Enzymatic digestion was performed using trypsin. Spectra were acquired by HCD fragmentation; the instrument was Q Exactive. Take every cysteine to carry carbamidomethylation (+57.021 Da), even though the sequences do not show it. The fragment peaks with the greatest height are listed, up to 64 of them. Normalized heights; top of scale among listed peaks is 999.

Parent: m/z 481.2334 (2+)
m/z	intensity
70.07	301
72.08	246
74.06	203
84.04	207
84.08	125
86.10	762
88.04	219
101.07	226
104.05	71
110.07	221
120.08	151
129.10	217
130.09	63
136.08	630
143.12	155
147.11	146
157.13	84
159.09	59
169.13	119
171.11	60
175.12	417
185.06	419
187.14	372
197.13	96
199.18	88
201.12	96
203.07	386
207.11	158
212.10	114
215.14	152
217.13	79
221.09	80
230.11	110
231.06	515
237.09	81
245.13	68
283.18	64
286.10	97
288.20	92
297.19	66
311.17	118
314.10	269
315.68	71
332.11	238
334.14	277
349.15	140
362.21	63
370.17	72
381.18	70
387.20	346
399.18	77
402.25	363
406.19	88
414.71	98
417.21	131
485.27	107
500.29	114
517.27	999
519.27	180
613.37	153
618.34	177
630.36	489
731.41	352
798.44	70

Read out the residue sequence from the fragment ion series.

Precursor record: m/z 481.2334 | charge 2+ | neutral mass 960.452 Da.

Reading from the C-terminal end, the y series starts at water plus a proton (19.018):
y1 175.12: +156.10 = R
y2 288.20: +113.08 = L/I
y3 402.25: +114.05 = N
y4 517.27: +115.02 = D
y5 630.36: +113.09 = L/I
y6 731.41: +101.05 = T
Remainder from the last y ion to MH+: 230.05 = a gap consistent with D + D

Take a proton (1.007) as the start and read the b series from the N-terminus:
b2 231.06: +230.05 = a gap consistent with D + D
b3 332.11: +101.05 = T

From these steps alone: [230.05]TLDNLR. L = Leu or Ile.

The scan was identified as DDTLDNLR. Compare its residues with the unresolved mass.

230.05: DD, 230.054 by calculation
Whole peptide: calculated 960.451 Da, measured 960.452.

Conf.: 0.99
Labelled peaks: 74.06 imm. T | 86.10 imm. L/I | 88.04 a1 | 175.12 y1 | 187.14 internal TL-CO | 197.13 internal TL-H2O | 203.07 a2 | 215.14 internal TL | 231.06 b2 | 288.20 y2 | 314.10 b3-H2O | 315.68 y5++ | 332.11 b3 | 402.25 y3 | 414.71 y7-H2O++ | 517.27 y4 | 630.36 y5 | 731.41 y6